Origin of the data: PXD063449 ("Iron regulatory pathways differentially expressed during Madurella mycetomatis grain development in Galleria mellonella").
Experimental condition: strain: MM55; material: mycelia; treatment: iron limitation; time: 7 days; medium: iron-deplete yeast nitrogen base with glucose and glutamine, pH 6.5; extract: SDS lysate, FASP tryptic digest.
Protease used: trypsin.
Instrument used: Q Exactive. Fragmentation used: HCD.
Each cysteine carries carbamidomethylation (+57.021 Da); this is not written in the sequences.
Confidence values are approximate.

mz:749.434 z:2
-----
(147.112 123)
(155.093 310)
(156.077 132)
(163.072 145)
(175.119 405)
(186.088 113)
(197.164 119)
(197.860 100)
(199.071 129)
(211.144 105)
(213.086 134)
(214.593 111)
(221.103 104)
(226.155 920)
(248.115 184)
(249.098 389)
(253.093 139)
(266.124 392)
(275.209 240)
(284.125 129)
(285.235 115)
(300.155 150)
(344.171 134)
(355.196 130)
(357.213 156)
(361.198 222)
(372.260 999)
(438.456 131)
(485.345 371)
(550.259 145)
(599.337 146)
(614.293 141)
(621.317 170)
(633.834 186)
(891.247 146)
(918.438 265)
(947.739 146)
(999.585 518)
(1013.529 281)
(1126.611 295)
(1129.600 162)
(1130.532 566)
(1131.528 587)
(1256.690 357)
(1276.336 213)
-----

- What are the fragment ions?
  [(147.112, "y1"), (275.209, "y2"), (372.260, "y3"), (485.345, "y4"), (999.585, "y10"), (1256.690, "y13"), (357.213, "b3"), (1013.529, "b11"), (1126.611, "b12"), (300.155, "LDA internal")]

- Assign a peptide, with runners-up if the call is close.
  1. KLDAAGAASLDIPKK (secure)

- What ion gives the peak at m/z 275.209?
  The ion y2 accounts for m/z 275.209: the last 2 residues (KK), charge 1+.